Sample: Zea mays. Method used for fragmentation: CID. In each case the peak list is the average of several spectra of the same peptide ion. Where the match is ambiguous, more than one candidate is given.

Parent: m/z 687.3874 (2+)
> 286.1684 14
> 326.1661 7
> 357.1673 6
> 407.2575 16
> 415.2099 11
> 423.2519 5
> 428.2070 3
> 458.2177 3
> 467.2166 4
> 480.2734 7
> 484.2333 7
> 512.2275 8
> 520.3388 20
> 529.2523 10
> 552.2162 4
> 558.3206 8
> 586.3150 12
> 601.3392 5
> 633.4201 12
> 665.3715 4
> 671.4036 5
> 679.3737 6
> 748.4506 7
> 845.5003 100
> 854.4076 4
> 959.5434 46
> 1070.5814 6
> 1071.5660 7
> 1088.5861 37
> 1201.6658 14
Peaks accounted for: 407.26 -> y_3 +FLK, 520.34 -> y_4 +L, 633.42 -> y_5 +I, 748.45 -> y_6 +D, 845.50 -> y_7 +P, 423.25 -> y_7^2, 959.54 -> y_8 +N, 480.27 -> y_8^2, 1088.59 -> y_9 +E, 1201.67 -> y_10 +L, 601.34 -> y_10^2, 286.17 -> b_3 +TAL, 415.21 -> b_4 +E, 529.25 -> b_5 +N, 854.41 -> b_8 +PDI, 1070.58 -> y_9-18, 1071.57 -> y_9-17, 512.23 -> b_5-17, 326.17 -> internal PDI, 357.17 -> internal LEN, 428.21 -> internal ALEN, 586.32 -> internal PDILF
Matches:
1) TALENPDILFLK [99%]
Modifications: none
Calculated monoisotopic mass: 1372.7602 Da
Backbone bonds with an ion: 8 of 11
Order taken from the database: T1-A2, F10-K12